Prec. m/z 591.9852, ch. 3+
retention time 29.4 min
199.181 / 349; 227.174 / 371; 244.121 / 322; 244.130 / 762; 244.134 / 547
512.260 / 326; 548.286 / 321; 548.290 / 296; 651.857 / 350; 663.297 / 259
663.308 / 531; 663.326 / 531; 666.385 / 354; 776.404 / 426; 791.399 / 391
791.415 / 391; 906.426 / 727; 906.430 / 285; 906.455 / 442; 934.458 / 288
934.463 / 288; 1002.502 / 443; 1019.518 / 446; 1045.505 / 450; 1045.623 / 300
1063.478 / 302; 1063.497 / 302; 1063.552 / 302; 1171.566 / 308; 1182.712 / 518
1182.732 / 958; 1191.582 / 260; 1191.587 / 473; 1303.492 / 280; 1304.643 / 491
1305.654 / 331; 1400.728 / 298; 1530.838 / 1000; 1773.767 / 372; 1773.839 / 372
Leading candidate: IIIQESALDYRLDPQ (good, 90%)
Precursor error: +1.6 ppm
Intensity explained: 30%
Cleavages seen: 6 of 14
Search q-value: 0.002
Protein's organism: Homo sapiens
Neutral mass: 1772.934 Da
Stretches of unproven order: I3-A7, Y10-R11, L12-D13, P14-Q15
Marked peaks: y2 = 244.130; y6 = 791.399; y7 = 906.430; y8 = 1019.518; b2 = 227.174; b11^2+ = 651.857; b13 = 1530.838; y8-NH3 = 1002.502; b6-H2O = 666.385; a2 = 199.181; internal LDYR = 548.286

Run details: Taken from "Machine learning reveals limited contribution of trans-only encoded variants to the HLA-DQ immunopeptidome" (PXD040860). The sample originates from Homo sapiens. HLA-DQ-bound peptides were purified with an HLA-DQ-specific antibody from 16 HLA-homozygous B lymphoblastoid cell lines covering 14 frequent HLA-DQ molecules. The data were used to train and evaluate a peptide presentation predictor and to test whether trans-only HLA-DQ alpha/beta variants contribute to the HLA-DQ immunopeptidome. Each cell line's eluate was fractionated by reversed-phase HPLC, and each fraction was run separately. Experimental condition: run type: fraction series; strain: IHW09063; material: HLA-homozygous B lymphoblastoid cells; medium: RPMI with 15% fetal bovine serum and sodium pyruvate; extract: HLA-DQ-bound peptides (SPVL3 antibody affinity eluate); fraction: RP-HPLC fraction 22. These are peptides measured without any protease digest. Data acquired on TripleTOF 5600.